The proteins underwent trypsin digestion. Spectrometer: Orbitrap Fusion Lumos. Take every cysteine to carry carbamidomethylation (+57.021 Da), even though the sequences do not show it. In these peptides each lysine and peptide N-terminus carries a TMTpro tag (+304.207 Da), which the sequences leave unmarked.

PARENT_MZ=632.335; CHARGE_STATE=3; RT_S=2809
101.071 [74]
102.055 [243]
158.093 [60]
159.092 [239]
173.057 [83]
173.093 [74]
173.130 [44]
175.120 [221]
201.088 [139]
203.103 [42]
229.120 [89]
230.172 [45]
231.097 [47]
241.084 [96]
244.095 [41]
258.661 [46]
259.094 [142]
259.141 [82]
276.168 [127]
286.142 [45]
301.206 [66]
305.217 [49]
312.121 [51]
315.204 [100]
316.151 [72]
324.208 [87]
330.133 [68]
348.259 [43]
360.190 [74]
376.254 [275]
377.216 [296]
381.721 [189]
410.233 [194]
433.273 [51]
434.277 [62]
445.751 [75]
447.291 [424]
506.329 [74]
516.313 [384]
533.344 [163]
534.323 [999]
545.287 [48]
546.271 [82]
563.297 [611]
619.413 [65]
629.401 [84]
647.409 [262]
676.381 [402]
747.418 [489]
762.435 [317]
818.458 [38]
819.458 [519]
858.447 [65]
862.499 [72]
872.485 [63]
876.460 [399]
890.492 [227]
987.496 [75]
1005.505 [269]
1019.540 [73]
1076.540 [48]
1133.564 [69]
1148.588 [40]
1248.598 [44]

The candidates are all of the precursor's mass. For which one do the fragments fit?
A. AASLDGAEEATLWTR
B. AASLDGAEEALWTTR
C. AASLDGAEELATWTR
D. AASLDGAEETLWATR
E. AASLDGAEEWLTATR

Option B: AASLDGAEEALWTTR.

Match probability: 99%
Peaks accounted for: 175.120 = y1+, 276.168 = y2+, 377.216 = y3+, 563.297 = y4+, 676.381 = y5+, 747.418 = y6+, 876.460 = y7+, 1005.505 = y8+, 1076.540 = y9+, 1133.564 = y10+, 1248.598 = y11+, 376.254 = b1+, 447.291 = b2+, 534.323 = b3+, 647.409 = b4+, 762.435 = b5+, 819.458 = b6+, 890.492 = b7+, 1019.540 = b8+, 1148.588 = b9+, 158.093 = y1-NH3+, 259.141 = y2-NH3+, 360.190 = y3-NH3+, 545.287 = y4-H2O+, 546.271 = y4-NH3+, 858.447 = y7-H2O+, 987.496 = y8-H2O+, 516.313 = b3-H2O+, 629.401 = b4-H2O+, 872.485 = b7-H2O+, 348.259 = a1+, 506.329 = a3+, 619.413 = a4+, 862.499 = a7+, 173.057 = int. DG, 173.093 = int. AE-CO, 201.088 = int. AE, 203.103 = int. TT, 229.120 = int. LD, 231.097 = int. EE-CO, 241.084 = int. EE-H2O, 244.095 = int. DGA, 259.094 = int. EE, 286.142 = int. LDG, 312.121 = int. AEE-H2O, 316.151 = int. SLD, 330.133 = int. AEE, 102.055 = E immonium, 159.092 = W immonium, 305.217 = tag ion